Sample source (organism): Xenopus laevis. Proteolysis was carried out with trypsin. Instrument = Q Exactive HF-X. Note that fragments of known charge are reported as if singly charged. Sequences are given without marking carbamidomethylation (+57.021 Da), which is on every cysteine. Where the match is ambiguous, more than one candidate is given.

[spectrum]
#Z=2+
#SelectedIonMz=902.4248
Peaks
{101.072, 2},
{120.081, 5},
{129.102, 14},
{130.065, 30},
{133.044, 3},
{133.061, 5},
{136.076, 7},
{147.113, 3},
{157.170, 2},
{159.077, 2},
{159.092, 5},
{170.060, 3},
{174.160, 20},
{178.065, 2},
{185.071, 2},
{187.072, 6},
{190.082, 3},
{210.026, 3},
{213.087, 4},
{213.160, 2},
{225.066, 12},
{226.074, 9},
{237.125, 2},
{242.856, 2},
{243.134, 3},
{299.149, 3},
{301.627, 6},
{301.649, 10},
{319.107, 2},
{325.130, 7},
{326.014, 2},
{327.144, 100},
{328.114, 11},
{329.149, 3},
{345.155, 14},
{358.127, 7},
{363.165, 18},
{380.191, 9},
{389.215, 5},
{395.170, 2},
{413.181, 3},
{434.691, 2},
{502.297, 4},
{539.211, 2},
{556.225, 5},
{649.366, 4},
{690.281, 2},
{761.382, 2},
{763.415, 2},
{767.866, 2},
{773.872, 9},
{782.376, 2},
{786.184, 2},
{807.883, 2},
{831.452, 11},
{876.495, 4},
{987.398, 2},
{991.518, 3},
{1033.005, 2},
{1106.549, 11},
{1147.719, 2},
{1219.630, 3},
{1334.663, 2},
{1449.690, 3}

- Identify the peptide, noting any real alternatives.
  ADAPDDLDDLNFLNQK, 99%

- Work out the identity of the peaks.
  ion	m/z
imm. Q	101.072
imm. F	120.081
y1-H2O+	129.102
y1+	147.113
a2+	159.077
b2+	187.072
y3+	389.215
y4+	502.297
y5+	649.366
y6+	763.415
y13++	773.872
y7+	876.495
y8+	991.518
y9+	1106.549
y10+	1219.630
y11+	1334.663
y12+	1449.690

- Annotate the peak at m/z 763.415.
  m/z: 763.415 | Ion: y6+ | Description: the last 6 residues (NFLNQK), charge 1+

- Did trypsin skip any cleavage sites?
  None were missed.

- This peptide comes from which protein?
  Eukaryotic translation initiation factor 2 subunit 2 (eif2s2.L, Q6Q4H9), residues 66 to 81.